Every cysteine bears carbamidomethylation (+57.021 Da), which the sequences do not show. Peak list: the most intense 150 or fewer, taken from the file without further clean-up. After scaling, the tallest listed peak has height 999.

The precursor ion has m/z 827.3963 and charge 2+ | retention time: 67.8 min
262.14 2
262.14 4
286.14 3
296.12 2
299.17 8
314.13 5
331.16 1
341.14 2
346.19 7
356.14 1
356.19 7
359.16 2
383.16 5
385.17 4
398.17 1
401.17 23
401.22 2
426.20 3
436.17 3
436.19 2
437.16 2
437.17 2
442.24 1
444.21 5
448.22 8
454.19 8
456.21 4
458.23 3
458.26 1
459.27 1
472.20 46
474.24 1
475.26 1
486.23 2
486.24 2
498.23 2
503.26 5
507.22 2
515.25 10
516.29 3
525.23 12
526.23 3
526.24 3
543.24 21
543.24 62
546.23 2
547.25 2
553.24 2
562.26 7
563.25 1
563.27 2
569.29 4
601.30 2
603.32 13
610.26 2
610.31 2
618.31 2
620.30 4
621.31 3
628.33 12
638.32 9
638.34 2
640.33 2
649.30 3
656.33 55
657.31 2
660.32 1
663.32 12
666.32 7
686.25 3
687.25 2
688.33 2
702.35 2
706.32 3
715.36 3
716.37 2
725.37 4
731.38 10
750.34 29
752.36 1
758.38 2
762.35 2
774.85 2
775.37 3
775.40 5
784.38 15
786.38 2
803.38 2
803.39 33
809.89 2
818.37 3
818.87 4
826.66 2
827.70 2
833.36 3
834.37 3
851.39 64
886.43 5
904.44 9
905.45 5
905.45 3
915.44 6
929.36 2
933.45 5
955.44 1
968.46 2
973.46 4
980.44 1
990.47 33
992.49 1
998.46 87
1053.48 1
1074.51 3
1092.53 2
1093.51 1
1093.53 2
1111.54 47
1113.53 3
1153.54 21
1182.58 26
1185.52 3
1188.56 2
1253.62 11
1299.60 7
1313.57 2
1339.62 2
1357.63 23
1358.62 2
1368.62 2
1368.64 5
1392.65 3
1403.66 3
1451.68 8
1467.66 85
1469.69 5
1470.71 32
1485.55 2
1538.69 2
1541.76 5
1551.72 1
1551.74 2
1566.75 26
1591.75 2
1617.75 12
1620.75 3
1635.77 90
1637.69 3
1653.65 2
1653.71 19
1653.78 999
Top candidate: SPTDAALFTSTNWDK
Probability: 99%
Chemical formula: C73H108N18O26 | Theoretical neutral mass: 1652.7682 Da | Bond coverage: 13 of 14 | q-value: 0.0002 | Protein: Major capsid protein (S3_011, A0A3S8G5Y1) | Residues: 294-308 | Observed mass: 1652.778 Da
Peak labels: [(262.14, "y2+"), (286.14, "b3+"), (296.12, "internal PTD-H2O"), (314.13, "internal PTD"), (359.16, "internal TDAA"), (383.16, "b4-H2O+"), (385.17, "internal PTDA"), (401.17, "b4+"), (426.20, "y7++"), (444.21, "a5+"), (448.22, "y3+"), (454.19, "b5-H2O+"), (456.21, "internal PTDAA"), (472.20, "b5+"), (515.25, "a6+"), (525.23, "b6-H2O+"), (526.23, "b6-H2O+ isotope"), (526.24, "b6-H2O+ isotope"), (543.24, "b6+"), (562.26, "y4+"), (563.27, "y4+ isotope"), (569.29, "internal PTDAAL"), (618.31, "y11-H2O++"), (628.33, "a7+"), (638.32, "b7-H2O+"), (656.33, "b7+"), (663.32, "y5+"), (750.34, "y6+"), (775.37, "y14-NH3++"), (775.40, "a8+"), (803.39, "b8+"), (818.87, "precursor-NH3++"), (851.39, "y7+"), (886.43, "b9-H2O+"), (904.44, "b9+"), (905.45, "b9+ isotope"), (973.46, "b10-H2O+"), (998.46, "y8+"), (1074.51, "b11-H2O+"), (1092.53, "b11+"), (1093.53, "b11+ isotope"), (1111.54, "y9+"), (1182.58, "y10+"), (1188.56, "b12-H2O+"), (1253.62, "y11+"), (1368.64, "y12+"), (1392.65, "b13+"), (1451.68, "y13-H2O+"), (1469.69, "y13+"), (1566.75, "y14+"), (1653.78, "precursor+")]

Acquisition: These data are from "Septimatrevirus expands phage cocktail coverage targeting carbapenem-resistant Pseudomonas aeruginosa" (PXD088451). Digestion of the proteins employed trypsin. Acquisition instrument: timsTOF HT.